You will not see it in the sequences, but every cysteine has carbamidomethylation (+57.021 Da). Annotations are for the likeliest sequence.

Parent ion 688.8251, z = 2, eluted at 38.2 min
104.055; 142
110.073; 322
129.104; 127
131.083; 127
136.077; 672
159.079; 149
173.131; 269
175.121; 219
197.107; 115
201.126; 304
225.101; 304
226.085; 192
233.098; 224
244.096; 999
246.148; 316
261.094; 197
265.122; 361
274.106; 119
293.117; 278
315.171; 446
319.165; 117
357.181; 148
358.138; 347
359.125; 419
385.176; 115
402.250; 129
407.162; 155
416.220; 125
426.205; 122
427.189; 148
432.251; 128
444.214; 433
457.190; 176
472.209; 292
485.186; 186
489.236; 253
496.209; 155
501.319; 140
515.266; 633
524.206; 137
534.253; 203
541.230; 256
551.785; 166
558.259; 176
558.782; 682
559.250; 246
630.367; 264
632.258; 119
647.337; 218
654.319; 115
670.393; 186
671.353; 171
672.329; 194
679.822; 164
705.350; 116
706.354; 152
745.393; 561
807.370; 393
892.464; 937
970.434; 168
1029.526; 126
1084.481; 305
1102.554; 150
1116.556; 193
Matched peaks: 175.121 y1+, 402.250 y3+, 501.319 y4+, 630.367 y5+, 745.393 y6+, 892.464 y7+, 1029.526 y8+, 515.266 y8++, 1116.556 y9+, 558.782 y9++, 261.094 b2+, 485.186 b4+, 632.258 b5+, 233.098 a2+, 457.190 a4+, 679.822 precursor-H2O++, 104.055 immonium M, 110.073 immonium H
First choice: MESHFDEVINR (confidence 99%)
Monoisotopic mass: 1375.6190 Da; Explained intensity: 33%; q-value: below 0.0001; Order taken from the database: M1-E2, I9-N10
Probable co-eluting peptide: YENYCLNGGMR, charge 2, m/z 688.80; its peaks: 293.117 b2+, 407.162 b3+, 534.253 y5+, 647.337 y6+, 807.370 y7+, 970.434 y8+, 1084.481 y9+

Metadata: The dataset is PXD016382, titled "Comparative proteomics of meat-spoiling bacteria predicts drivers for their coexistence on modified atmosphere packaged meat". Recorded for this sample: material: bacterial cells; medium: meat simulation medium; time: exponential growth phase. Cleaved with trypsin. Spectra were acquired by HCD fragmentation; the instrument was Q Exactive HF-X.